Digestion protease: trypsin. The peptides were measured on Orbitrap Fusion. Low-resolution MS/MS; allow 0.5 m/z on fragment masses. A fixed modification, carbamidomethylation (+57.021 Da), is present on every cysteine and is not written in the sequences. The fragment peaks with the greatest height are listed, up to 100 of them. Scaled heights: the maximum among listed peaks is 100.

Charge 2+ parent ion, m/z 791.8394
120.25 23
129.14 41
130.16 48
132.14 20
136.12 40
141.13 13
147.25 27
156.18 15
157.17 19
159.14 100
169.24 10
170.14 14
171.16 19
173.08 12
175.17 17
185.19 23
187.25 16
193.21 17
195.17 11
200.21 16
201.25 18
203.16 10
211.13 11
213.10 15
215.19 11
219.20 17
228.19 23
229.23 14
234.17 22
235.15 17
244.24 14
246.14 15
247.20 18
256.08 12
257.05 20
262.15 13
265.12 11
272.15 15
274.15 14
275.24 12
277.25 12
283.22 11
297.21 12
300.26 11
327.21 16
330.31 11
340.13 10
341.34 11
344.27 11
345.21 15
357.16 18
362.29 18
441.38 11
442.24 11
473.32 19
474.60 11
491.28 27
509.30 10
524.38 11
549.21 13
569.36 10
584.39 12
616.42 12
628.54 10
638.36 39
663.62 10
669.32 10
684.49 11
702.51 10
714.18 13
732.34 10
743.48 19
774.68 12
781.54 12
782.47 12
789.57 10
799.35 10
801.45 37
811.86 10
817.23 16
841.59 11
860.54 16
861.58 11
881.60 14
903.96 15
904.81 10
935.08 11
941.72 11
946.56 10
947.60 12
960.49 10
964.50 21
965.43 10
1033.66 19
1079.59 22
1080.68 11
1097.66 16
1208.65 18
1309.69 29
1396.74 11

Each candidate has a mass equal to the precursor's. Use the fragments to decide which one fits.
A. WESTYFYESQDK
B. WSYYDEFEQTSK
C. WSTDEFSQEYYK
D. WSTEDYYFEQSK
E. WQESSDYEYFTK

The answer is D.

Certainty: 99%
Ions assigned: 120.25 F immonium; 129.14 y1-H2O+; 130.16 y1-NH3+; 136.12 Y immonium; 147.25 y1+; 234.17 y2+; 246.14 a2+; 256.08 b2-H2O+; 274.15 b2+; 344.27 y3-H2O+; 345.21 y3-NH3+; 357.16 b3-H2O+; 362.29 y3+; 473.32 y4-H2O+; 491.28 y4+; 638.36 y5+; 801.45 y6+; 964.50 y7+; 965.43 y7+ iso1; 1079.59 y8+; 1080.68 y8+ iso1; 1208.65 y9+; 1309.69 y10+; 1396.74 y11+